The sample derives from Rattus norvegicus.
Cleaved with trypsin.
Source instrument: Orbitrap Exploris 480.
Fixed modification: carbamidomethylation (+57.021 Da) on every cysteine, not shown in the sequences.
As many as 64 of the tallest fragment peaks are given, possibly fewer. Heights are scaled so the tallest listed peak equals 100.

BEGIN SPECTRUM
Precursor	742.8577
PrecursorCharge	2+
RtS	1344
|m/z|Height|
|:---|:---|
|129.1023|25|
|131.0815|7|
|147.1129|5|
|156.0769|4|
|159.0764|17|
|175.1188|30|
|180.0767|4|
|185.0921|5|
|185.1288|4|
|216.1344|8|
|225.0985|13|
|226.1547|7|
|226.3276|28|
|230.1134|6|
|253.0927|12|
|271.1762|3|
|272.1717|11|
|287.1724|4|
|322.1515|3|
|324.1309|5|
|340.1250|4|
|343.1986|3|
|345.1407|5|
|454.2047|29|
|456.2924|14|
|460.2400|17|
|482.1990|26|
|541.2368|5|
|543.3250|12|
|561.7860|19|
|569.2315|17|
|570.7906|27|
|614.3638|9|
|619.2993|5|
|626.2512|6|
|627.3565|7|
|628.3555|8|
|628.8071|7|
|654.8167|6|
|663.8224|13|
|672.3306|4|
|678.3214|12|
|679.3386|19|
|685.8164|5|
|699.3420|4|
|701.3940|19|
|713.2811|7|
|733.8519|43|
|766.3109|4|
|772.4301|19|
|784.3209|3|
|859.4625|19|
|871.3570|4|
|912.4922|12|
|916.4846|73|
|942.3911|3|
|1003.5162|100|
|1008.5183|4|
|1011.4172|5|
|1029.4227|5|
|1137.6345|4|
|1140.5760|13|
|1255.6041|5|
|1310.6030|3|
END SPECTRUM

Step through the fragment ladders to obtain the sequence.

The precursor, m/z 742.8577 with charge state 2+, has neutral mass 1483.701 Da.

y ladder as read from the C-terminus, with water plus a proton (19.018) as the base:
y1 175.1188: +156.1010 = R
y 456.2924: +281.1736 = an open gap
y 543.3250: +87.0326 = S
y 614.3638: +71.0388 = A
y 701.3940: +87.0302 = S
y 772.4301: +71.0361 = A
y 859.4625: +87.0324 = S
y 916.4846: +57.0221 = G
y 1003.5162: +87.0316 = S
y 1140.5760: +137.0598 = H
y 1255.6041: +115.0281 = D
Gap from the last y ion to MH+: 229.10 = tentatively Q + T, order unknown

b fragments, read from the N-terminus, starting with one proton (1.007):
b2 159.0764: +158.0691 = tentatively A + S, or G + T, order unknown
b3 230.1134: +71.0370 = A
b4 345.1407: +115.0273 = D
b5 482.1990: +137.0583 = H
b6 569.2315: +87.0325 = S
b7 626.2512: +57.0197 = G
b8 713.2811: +87.0299 = S
b9 784.3209: +71.0398 = A
b10 871.3570: +87.0361 = S
b11 942.3911: +71.0341 = A
b12 1029.4227: +87.0316 = S
b 1310.6030: +281.1803 = an open gap
Subtract the last b ion from the whole peptide (MH+, less water): 156.09 = R

These steps get as far as (158.0691 Da)ADHSGSASAS(281.1803 Da)R, leaving the gaps open.

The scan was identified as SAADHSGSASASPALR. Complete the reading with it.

- SA: calculated 158.069, observed 158.0691
- PAL: calculated 281.174, observed 281.1803
Calculated mass 1483.702 Da; observed 1483.701 Da.

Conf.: near certain, 99%
Annotation:
y1 175.12
y4 456.29
y5 543.33
y6 614.36
y7 701.39
y8 772.43
y9 859.46
y10 916.48
y11 1003.52
y12 1140.58
y12 2+ 570.79
y13 1255.60
y14 2+ 663.82
y15 2+ 699.34
b2 159.08
b3 230.11
b4 345.14
b5 482.20
b6 569.23
b7 626.25
b8 713.28
b9 784.32
b10 871.36
b11 942.39
b12 1029.42
b15 1310.60
y2-NH3 271.18
y12-H2O 2+ 561.79
y13-H2O 2+ 619.30
y14-H2O 2+ 654.82
b9-H2O 766.31
b12-H2O 1011.42
a2 131.08
a5 454.20
a6 541.24
p-H2O 2+ 733.85
internal SP 185.09
internal AL 185.13
internal HS 225.10
internal DH 253.09
internal ADH 324.13
internal DHS 340.13